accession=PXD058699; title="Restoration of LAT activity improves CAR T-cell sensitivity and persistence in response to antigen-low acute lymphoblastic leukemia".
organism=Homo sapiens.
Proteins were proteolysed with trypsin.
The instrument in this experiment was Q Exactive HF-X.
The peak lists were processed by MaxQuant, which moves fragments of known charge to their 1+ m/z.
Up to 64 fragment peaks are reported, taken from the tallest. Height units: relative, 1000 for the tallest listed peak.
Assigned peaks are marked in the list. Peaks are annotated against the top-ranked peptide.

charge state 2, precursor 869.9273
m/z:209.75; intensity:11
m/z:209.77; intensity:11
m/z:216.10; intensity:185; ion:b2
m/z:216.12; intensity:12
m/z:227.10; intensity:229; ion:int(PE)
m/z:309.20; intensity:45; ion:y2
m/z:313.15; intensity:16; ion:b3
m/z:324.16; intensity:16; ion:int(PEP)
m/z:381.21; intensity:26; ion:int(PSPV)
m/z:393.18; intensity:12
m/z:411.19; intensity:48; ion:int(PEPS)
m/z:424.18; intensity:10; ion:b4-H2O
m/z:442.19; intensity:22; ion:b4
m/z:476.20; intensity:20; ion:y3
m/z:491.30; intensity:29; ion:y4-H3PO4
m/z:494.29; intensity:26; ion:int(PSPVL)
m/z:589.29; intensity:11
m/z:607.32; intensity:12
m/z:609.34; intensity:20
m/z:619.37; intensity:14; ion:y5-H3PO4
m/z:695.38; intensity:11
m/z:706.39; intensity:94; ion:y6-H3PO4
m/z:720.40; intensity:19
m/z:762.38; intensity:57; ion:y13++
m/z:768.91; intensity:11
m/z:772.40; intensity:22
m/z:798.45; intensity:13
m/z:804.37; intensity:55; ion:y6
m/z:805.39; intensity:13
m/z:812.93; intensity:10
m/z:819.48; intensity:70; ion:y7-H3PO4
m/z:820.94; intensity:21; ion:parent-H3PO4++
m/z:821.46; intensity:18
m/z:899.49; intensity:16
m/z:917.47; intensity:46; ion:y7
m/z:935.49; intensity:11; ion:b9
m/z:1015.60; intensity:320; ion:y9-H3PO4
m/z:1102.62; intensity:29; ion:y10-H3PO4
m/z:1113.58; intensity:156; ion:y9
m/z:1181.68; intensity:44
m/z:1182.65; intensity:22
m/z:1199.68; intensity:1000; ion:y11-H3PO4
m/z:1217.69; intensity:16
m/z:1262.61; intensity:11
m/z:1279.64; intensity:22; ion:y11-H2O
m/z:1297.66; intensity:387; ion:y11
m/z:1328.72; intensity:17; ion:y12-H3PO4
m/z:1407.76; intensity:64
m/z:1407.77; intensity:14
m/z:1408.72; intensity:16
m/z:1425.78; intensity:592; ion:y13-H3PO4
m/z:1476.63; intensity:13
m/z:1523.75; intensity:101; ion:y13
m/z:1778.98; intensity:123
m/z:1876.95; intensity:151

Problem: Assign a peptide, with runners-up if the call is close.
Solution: {"SQPEPSPVLSQLS(+79.97)QR(+6.02)": "firm"}

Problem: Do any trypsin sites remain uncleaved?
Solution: No, none.

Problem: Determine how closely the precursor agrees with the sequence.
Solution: The calculated m/z is 869.9270, so the error is +0.4 ppm.

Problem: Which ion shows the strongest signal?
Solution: The signal at m/z 1199.68 corresponds to y11-H3PO4, namely the last 11 residues (PSPVLSQLSQR), charge 1+ after loss of phosphoric acid.

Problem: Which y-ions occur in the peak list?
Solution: y2, y3, y6, y7, y9, y11 and y13.